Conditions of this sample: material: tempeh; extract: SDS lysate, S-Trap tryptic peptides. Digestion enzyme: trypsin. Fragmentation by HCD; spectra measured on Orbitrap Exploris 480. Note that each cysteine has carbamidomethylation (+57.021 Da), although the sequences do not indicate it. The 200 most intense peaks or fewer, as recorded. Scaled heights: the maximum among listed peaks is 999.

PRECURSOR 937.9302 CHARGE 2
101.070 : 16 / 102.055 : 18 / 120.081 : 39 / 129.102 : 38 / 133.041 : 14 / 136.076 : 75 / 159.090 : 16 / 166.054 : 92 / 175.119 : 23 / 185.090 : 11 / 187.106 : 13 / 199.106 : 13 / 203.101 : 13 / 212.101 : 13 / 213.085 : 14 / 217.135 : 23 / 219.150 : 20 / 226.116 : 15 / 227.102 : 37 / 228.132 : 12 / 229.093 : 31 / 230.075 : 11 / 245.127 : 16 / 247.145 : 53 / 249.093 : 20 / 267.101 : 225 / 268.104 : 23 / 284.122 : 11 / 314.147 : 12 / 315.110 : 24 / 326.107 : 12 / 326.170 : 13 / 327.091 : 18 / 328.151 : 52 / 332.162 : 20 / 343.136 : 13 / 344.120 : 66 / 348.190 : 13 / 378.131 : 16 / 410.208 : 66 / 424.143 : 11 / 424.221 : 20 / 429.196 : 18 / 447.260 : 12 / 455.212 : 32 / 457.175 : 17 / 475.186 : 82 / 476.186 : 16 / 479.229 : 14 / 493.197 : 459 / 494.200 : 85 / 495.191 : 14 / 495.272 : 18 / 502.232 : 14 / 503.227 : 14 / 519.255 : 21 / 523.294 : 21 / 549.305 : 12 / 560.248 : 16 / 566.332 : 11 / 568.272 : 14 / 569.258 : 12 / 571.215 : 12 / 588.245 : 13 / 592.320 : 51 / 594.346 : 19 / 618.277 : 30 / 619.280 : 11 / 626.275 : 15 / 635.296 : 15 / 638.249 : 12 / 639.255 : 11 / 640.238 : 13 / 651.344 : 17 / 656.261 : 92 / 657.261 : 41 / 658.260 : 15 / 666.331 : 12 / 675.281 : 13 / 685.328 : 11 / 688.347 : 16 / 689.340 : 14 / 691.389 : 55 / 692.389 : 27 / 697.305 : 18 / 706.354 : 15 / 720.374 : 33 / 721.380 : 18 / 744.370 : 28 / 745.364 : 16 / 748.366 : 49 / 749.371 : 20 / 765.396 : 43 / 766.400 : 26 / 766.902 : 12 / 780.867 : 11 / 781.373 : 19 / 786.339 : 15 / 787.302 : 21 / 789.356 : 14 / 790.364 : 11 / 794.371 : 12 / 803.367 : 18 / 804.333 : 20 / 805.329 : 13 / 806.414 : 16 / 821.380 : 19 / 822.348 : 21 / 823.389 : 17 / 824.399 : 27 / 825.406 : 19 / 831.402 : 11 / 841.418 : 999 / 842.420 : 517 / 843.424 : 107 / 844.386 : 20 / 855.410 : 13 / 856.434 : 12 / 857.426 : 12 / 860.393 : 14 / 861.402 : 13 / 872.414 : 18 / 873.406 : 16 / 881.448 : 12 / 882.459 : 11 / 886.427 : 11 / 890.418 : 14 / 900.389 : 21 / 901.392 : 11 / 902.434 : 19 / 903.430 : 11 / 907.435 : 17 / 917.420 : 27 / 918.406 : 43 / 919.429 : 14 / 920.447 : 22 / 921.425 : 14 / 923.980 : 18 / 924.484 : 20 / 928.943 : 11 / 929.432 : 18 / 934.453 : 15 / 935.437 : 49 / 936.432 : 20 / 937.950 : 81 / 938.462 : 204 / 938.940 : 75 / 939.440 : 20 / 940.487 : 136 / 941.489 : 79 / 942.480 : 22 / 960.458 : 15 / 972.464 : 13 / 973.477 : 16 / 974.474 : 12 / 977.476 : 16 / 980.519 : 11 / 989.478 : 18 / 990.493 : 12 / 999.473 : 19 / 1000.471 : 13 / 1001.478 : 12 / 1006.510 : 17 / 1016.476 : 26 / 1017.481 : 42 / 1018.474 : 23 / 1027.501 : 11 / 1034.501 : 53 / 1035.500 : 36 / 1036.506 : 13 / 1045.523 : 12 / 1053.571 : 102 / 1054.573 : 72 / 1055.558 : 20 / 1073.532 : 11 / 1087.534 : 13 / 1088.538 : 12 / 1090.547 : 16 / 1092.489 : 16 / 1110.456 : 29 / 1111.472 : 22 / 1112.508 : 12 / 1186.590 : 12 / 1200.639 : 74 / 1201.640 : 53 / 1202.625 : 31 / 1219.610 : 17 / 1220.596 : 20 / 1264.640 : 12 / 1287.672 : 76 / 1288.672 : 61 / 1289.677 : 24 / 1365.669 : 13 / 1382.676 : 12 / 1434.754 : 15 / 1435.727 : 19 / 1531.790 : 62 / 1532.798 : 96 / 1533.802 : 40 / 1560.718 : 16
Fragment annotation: y1 (166.054) | y2 (267.101) | y4 (493.197) | y5 (656.261) | b2 (247.145) | b3 (410.208) | b4 (523.294) | b7 (765.396) | b9 (977.476) | b11 (1219.610) | b12 (1382.676) | y2-H2O (249.093) | y3-H2O (378.131) | y4-CH4SO (429.196) | y4-H2O (475.186) | y5-H2O (638.249) | b7-NH3 (748.366) | b10-NH3 (1073.532) | a2 (219.150) | PDI internal (326.170) | PET internal (328.151) | YLA internal (348.190) | FYL internal (424.221) | PDIE internal (455.212) | PDIEY internal (618.277) | immonium E (102.055) | immonium F (120.081) | immonium Y (136.076) | y2 iso1 (268.104) | y4-H2O iso1 (476.186) | y4 iso1 (494.200) | PDIEY internal iso1 (619.280) | y5 iso1 (657.261) | y5 iso2 (658.260) | b7-NH3 iso1 (749.371) | b7 iso1 (766.400)
Candidates, best first:
  VFYLAGNPDIEYPETM[Oxidation] (99%)
Mods: oxidation on M16
Theoretical neutral mass: 1873.8444 Da
Backbone bonds with an ion: 9 of 15
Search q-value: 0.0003
Measured neutral mass: 1873.846 Da
Order taken from the database: V1-F2, A5-N7, P8-D9, I10-E11, P13-E14